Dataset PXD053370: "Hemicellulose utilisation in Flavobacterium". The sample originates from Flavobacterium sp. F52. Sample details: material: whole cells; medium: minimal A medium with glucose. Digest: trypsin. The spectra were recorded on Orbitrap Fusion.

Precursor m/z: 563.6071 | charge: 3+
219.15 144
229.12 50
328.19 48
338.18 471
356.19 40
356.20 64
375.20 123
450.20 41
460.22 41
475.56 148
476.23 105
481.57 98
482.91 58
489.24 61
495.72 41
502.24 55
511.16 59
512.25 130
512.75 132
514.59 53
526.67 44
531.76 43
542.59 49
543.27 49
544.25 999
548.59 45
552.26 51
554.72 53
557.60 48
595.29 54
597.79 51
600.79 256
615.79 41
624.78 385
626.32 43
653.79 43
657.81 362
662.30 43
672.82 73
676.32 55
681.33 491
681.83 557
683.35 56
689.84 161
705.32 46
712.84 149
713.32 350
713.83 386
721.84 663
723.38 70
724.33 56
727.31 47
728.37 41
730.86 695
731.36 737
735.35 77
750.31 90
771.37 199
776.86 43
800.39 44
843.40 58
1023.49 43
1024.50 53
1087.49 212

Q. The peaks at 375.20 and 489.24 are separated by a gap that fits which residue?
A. Observed difference: 114.04. Matching residue: asparagine (N). Residue mass: 114.04.

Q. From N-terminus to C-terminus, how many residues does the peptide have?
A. Its length is 13 residues.

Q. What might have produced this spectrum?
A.
- FVQNIPM(ox)DKFDYR 99%

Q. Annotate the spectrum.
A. {"219.15": "a2", "338.18": "y2", "356.19": "int QNI", "375.20": "b3", "489.24": "b4", "495.72": "y7^2", "512.25": "y8-CH4SO^2", "512.75": "y8-CH4SO^2+i", "514.59": "y12^3", "544.25": "y8^2", "600.79": "y9^2", "657.81": "y10^2", "676.32": "b11^2", "689.84": "y11-CH4SO^2", "712.84": "y11-H2O^2", "713.32": "y11-NH3^2", "713.83": "y11-NH3^2+i", "721.84": "y11^2", "728.37": "y5", "750.31": "int PM(ox)DKFD", "771.37": "y12^2", "843.40": "y6", "1023.49": "y8-CH4SO", "1024.50": "y8-CH4SO+i", "1087.49": "y8"}